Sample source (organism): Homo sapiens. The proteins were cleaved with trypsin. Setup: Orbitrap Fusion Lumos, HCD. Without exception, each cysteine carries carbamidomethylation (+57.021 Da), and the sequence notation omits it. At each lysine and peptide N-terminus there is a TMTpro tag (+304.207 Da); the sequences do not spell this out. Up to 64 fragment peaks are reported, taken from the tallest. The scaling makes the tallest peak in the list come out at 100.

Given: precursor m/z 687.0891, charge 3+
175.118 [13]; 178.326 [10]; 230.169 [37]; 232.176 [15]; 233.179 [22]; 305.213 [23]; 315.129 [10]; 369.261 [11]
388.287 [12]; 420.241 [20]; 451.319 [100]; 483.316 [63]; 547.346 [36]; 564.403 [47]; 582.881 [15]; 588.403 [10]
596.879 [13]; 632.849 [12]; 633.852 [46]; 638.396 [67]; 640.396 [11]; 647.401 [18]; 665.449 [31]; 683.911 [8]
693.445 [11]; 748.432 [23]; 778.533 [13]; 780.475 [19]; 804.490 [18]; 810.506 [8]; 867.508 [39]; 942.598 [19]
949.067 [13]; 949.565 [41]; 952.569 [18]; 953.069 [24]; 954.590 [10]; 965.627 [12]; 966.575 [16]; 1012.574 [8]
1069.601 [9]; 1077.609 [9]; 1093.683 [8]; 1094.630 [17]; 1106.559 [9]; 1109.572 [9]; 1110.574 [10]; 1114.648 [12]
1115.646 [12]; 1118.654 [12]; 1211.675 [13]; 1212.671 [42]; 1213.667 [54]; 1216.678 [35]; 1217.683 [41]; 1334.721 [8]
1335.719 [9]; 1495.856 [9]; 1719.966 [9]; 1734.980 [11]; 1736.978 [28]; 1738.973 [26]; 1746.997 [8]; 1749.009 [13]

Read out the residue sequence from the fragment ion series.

The precursor appears at m/z 687.0891 with charge 3+; its neutral mass is 2058.245 Da.

In the y series, reading runs from the C-terminus and begins at water plus a proton (19.018):
y1 451.319: +432.301 = K(+304.21)
y2 564.403: +113.084 = L/I
y3 693.445: +129.042 = E
y4 780.475: +87.030 = S
y5 867.508: +87.033 = S
y6 966.575: +99.067 = V
y7 1094.630: +128.055 = Q
Gap between the last y ion and the whole peptide (MH+): 964.62 = a stretch of undetermined residues

In the b series, reading runs from the N-terminus and begins at a proton (1.007):
b? 965.627: +964.620 = a stretch of undetermined residues
b? 1093.683: +128.056 = Q
b? 1495.856: +402.173 = a stretch of undetermined residues
From the last b ion to the whole peptide (MH+ - H2O): 545.39 = a gap that could be K(+304.21) + L/I

Combined: <gap 964.620>QVSSELK. These steps give only the mass of each gap. Read L as L or I.

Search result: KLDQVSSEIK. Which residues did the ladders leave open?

964.620: [+304.2071]-K[+304.2071]LD, 964.620 by calculation
Total: 2058.251 Da calculated, 2058.245 Da from the precursor.

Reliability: 99%
Fragment assignments:
m/z 451.32: y1
m/z 483.32: b3(2+)
m/z 564.40: y2
m/z 867.51: y5
m/z 547.35: b4(2+)
m/z 305.21: tag ion
m/z 748.43: b8(2+)
m/z 780.48: y4
m/z 1094.63: y7
m/z 966.58: y6
m/z 596.88: b5(2+)
m/z 965.63: b3
m/z 369.26: b1(2+)
m/z 693.45: y3
m/z 640.40: b6(2+)
m/z 1495.86: b8
m/z 1077.61: y7-NH3
m/z 683.91: b7(2+)
m/z 1093.68: b4